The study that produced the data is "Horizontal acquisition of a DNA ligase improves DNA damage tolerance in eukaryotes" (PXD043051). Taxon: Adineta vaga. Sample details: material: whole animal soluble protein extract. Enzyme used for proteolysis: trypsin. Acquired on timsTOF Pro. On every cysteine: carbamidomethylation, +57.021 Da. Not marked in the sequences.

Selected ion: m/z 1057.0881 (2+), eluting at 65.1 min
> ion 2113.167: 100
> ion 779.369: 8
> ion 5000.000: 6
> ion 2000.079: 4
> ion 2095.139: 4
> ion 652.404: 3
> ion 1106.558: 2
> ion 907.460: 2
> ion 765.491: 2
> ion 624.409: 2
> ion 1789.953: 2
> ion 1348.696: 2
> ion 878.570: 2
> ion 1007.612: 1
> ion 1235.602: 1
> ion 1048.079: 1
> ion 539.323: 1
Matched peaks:
y7: 779.369
y8: 907.460
y10: 1106.558
y11: 1235.602
y12: 1348.696
y17: 1789.953
y19: 2000.079
b6: 539.323
b7: 652.404
b8: 765.491
b9: 878.570
b10: 1007.612
a7: 624.409
parent-H2O(2+): 1048.079
parent: 2113.167
Match: IPLSAGLLLEAQKPGTYGER
Certainty: 0.90
Mods: none; Molecular formula: C95H157N25O29; Calculated mass: 2112.1579 Da; Error: +1.8 ppm; Backbone bonds with an ion: 9 of 19; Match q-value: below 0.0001; From protein: Countin-like protein (XAT740_LOCUS1917, A0A813RAZ1); Precursor neutral mass: 2112.162 Da; Order taken from the database: P2-L3, S4-G6, A11-Q12, P14-R20